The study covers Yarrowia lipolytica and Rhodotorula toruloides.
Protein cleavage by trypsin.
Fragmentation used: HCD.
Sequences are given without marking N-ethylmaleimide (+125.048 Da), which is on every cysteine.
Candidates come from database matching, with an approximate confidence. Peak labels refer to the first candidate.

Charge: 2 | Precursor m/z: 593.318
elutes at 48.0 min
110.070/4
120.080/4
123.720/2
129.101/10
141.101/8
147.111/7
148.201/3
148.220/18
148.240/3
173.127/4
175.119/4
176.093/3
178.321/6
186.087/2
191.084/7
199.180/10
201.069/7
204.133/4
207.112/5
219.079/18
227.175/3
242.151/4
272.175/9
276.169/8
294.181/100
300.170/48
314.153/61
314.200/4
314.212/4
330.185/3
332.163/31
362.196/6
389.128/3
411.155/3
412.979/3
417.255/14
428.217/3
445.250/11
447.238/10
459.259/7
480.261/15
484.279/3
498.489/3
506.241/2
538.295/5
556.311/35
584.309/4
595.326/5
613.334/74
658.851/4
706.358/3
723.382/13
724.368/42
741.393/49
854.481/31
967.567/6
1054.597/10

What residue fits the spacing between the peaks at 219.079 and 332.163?
Subtraction gives 113.084, which matches the residue mass of leucine or isoleucine (L/I) (113.084).

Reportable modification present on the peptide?
No, nothing to report.

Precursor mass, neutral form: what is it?
Applying (m/z − 1.00728) × 2 yields 1184.621 Da.

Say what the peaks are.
{"y7": 613.334, "b3-H2O": 314.153, "y8": 741.393, "y8-NH3": 724.368, "y6": 556.311, "b3": 332.163, "y9": 854.481, "b2": 219.079, "a4": 417.255, "y8-H2O": 723.382, "b4": 445.250, "y11": 1054.597, "LI-CO internal": 199.180, "y1-H2O": 129.101, "y1": 147.111, "b2-H2O": 201.069, "y5": 459.259, "a2": 191.084, "y8-H2O^2": 362.196, "y10": 967.567, "y6-H2O": 538.295, "y7-H2O": 595.326, "parent-H2O^2": 584.309, "y2": 204.133, "IQ internal": 242.151, "SLI internal": 314.212, "LI internal": 227.175, "y10^2": 484.279, "QG internal": 186.087}

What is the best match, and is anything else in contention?
1. MSLIQGPPGTGK: near certain

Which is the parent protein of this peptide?
RHTO0S14e04874g1_1 (RHTO0S_14e04874g, A0A061BC56, Rhodotorula toruloides), residues 615 to 626; the same sequence is also encoded elsewhere (other genes: 1).

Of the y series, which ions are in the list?
y1, y2, y5, y6, y7, y8, y9, y10 and y11.

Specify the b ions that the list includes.
b2, b3 and b4.